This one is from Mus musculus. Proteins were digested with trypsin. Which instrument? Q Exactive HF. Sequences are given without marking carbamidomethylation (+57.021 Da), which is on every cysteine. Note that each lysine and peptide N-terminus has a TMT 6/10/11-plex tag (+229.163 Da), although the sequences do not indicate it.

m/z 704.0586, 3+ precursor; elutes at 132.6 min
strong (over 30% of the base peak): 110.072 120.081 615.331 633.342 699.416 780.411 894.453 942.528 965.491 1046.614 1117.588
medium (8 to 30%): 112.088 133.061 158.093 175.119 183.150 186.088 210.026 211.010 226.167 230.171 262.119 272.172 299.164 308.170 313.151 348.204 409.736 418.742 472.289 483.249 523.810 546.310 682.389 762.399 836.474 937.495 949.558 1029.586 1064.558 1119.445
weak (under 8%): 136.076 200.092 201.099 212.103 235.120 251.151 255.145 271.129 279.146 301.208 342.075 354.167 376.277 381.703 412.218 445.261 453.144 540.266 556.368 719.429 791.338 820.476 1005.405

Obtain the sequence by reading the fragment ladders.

Given a precursor m/z of 704.0586 and a charge of 3+, the neutral mass equals 2109.154 Da.

y-ion ladder, read starting at the C-terminus, from H2O plus a proton (19.018):
y1 175.119: +156.101 = R
y? 699.416: +524.297 = a gap of unknown composition
y? 836.474: +137.058 = H
y? 949.558: +113.084 = L/I
y? 1046.614: +97.056 = P
From the end of the y ladder to the whole peptide (MH+): 1063.55 = a gap of unknown composition

The b ions, taken from the N-terminus, build up from a proton (1.007):
b1 301.208: +300.201 = A with the terminal +229.16
b3 445.261: +144.053 = possibly G + S
b4 546.310: +101.049 = T
b5 633.342: +87.032 = S
b6 780.411: +147.069 = F
b7 894.453: +114.042 = N
b8 965.491: +71.038 = A
b9 1064.558: +99.067 = V

Putting the steps together: A{144.053}TSFNAVPLH{524.297}R. This is not a full sequence. L = Leu or Ile.

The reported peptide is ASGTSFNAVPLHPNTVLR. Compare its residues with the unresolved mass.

SG weighs 144.053, for the gap of 144.053.
PNTVL weighs 524.296, for the gap of 524.297.
Calculated mass 2109.153 Da; observed 2109.154 Da.

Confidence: 99%
Ions assigned:
175.12 → y(1)
699.42 → y(6)
836.47 → y(7)
418.74 → y(7)^2
949.56 → y(8)
1046.61 → y(9)
523.81 → y(9)^2
301.21 → b(1)
445.26 → b(3)
546.31 → b(4)
633.34 → b(5)
780.41 → b(6)
894.45 → b(7)
965.49 → b(8)
1064.56 → b(9)
158.09 → y(1)-NH3
682.39 → y(6)-NH3
409.74 → y(7)-H2O^2
1029.59 → y(9)-NH3
615.33 → b(5)-H2O
762.40 → b(6)-H2O
937.50 → a(8)
186.09 → int. NA
212.10 → int. PN
235.12 → int. HP
251.15 → int. LH
262.12 → int. FN
313.15 → int. PNT
348.20 → int. PLH
412.22 → int. PNTV
110.07 → Imm-H
112.09 → Imm-R-NH3
120.08 → Imm-F
230.17 → intact tag